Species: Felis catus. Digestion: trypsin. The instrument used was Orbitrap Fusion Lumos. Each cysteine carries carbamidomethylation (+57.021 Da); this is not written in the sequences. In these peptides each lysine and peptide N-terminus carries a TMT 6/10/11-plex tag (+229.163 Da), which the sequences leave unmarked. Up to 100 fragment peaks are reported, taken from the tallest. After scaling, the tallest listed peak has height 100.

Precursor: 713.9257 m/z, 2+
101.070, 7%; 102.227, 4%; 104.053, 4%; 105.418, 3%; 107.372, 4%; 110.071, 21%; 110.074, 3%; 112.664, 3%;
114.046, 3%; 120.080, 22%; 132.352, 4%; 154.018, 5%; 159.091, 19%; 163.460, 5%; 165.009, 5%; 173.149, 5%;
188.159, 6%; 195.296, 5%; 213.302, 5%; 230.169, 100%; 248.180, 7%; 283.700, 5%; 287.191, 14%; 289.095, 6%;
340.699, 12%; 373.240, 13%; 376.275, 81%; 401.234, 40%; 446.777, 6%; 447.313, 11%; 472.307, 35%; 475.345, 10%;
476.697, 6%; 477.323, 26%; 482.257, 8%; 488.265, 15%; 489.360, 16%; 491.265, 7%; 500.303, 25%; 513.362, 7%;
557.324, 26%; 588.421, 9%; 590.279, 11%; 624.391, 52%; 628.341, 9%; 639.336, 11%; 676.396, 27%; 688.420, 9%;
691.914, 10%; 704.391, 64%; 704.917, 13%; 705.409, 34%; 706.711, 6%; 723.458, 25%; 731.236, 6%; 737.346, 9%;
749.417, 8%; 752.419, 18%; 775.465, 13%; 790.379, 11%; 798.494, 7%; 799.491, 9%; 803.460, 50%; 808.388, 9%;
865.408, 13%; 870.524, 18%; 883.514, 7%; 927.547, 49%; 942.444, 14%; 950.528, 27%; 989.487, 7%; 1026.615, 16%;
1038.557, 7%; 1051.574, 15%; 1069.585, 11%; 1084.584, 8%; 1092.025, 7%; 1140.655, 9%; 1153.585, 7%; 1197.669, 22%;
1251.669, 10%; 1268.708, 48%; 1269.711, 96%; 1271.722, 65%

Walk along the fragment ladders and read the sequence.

The neutral mass calculated from the precursor m/z 713.9257 and charge 2+ is 1425.837 Da.

Beginning at water plus a proton (19.018), read the y ions from the C-terminus:
y1 376.275: +357.257 = K(+229.16)
y2 477.323: +101.048 = T
y3 624.391: +147.068 = F
y4 723.458: +99.067 = V
y5 870.524: +147.066 = F
y6 927.547: +57.023 = G
y7 1026.615: +99.068 = V
y8 1140.655: +114.040 = N
Whole peptide (MH+) minus the last y ion: 286.19 = G with the terminal +229.16

b series read N-terminus first; origin at a proton (1.007):
b1 287.191: +286.184 = G with the terminal +229.16
b2 401.234: +114.043 = N
b3 500.303: +99.069 = V
b4 557.324: +57.021 = G
b5 704.391: +147.067 = F
b6 803.460: +99.069 = V
b7 950.528: +147.068 = F
b8 1051.574: +101.046 = T
What is left from the last b ion to MH+ less water: 357.26 = K(+229.16)

The spectrum matches GNVGFVFTK, whose calculated mass is 1425.839 Da.

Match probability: 99%
Fragment assignments: 120.080 is immonium F; 230.169 is intact tag; 287.191 is b1; 373.240 is a2; 376.275 is y1; 401.234 is b2; 472.307 is a3; 477.323 is y2; 500.303 is b3; 557.324 is b4; 624.391 is y3; 676.396 is a5; 704.391 is b5; 704.917 is prec-H2O 2+; 705.409 is prec-NH3 2+; 723.458 is y4; 775.465 is a6; 803.460 is b6; 870.524 is y5; 927.547 is y6; 950.528 is b7; 1026.615 is y7; 1051.574 is b8; 1140.655 is y8